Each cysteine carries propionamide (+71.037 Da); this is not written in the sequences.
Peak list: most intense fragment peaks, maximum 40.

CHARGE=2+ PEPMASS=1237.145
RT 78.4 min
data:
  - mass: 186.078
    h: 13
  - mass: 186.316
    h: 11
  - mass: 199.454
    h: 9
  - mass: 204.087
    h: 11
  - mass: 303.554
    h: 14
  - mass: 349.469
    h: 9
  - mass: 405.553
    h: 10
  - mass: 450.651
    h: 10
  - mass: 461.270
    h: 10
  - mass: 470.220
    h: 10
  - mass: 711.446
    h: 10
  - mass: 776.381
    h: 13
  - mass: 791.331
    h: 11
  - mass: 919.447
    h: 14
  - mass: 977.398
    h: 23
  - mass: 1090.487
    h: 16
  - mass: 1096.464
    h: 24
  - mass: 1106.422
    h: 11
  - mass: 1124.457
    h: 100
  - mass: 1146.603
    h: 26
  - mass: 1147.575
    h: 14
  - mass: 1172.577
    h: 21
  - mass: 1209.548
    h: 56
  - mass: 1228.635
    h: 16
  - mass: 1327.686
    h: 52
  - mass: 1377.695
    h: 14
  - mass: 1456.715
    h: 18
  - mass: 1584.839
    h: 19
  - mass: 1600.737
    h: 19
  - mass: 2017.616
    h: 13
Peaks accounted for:
y_12 1327.686
b_10 1146.603
y_14 1584.839
y_13 1456.715
p-NH3(2+) 1228.635
b_7 776.381
y_4 461.270
Top hit: ISELDAFLKEPDLNEANLSNLK (tentative)
Measured neutral mass: 2472.275 Da

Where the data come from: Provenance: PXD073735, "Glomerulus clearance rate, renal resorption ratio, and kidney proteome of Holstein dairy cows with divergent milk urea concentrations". The sample was sourced from Bos taurus. Experimental condition: strain: German Holstein; material: kidney cortex and medulla; medium: total mixed ration, 15% crude protein. Proteins were proteolysed with trypsin. Mass spectrometer: Q Exactive HF.